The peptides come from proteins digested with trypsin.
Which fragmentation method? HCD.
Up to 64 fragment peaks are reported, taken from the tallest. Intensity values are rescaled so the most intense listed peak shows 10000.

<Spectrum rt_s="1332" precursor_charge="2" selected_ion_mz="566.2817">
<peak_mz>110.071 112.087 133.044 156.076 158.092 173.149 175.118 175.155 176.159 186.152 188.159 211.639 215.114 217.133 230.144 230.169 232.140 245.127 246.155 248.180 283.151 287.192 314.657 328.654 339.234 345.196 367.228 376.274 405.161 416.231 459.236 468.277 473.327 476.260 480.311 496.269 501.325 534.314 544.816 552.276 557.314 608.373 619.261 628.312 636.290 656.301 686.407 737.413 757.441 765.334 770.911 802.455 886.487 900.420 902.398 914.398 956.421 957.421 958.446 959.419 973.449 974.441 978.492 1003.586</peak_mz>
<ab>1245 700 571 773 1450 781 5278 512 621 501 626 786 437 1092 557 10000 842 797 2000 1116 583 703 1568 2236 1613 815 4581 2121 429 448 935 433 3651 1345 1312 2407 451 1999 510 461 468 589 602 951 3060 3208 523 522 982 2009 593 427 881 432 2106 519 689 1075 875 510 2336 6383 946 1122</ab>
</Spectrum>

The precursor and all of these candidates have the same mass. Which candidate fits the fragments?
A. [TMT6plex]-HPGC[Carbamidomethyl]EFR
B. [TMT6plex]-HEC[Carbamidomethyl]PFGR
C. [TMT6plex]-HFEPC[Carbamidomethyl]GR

B.

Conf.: probable
Peak labels: y1 (175.12), y2 (232.14), y4 (476.26), y5 (636.29), y6 (765.33), b1 (367.23), b2 (496.27), b3 (656.30), b5 (900.42), y1-17 (158.09), y2-17 (215.11), y4-17 (459.24), y5-17 (619.26), a1 (339.23), a2 (468.28), int(C[Carbamidomethyl]PF) (405.16), immonium H (110.07), immonium R-17 (112.09), immonium C(cam) (133.04), cleaved tag (230.17)